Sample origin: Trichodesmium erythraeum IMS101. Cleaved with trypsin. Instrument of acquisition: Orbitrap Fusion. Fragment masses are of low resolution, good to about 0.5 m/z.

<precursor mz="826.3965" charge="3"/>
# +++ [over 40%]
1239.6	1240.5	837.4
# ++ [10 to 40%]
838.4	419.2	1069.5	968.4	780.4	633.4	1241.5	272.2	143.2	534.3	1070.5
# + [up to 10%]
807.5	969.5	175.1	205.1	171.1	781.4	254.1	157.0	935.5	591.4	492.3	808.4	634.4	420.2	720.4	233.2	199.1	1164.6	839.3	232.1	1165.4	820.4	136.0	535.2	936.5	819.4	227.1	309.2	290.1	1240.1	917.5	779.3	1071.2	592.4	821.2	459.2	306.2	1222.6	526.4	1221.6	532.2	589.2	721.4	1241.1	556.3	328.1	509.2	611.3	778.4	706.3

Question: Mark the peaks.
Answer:
mz,ion
175.1,y1 +R
232.1,y2 +G
492.3,y4 +FL
591.4,y5 +V
720.4,y6 +E
807.5,y7 +S
935.5,y8 +Q
1164.6,y10 +TQ
837.4,b8
419.2,b8++
157.0,y1-H2O
917.5,y8-H2O
819.4,b8-H2O
592.4,y5 13C
721.4,y6 13C
808.4,y7 13C
838.4,b8 13C
936.5,y8 13C
1165.4,y10 13C

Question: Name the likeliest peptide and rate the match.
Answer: YGMSDLGLM(+15.99)SLETQQSEVFLGR
Probability: 98%

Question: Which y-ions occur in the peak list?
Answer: y1, y2, y4, y5, y6, y7, y8 and y10.

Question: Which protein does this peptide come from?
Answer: ATP-dependent zinc metalloprotease FtsH (ftsH, Q10W04), residues 527 to 548.

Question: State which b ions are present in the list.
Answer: b8.

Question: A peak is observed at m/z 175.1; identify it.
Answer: m/z 175.1 corresponds to y1, i.e. the last residue (R), charge 1+.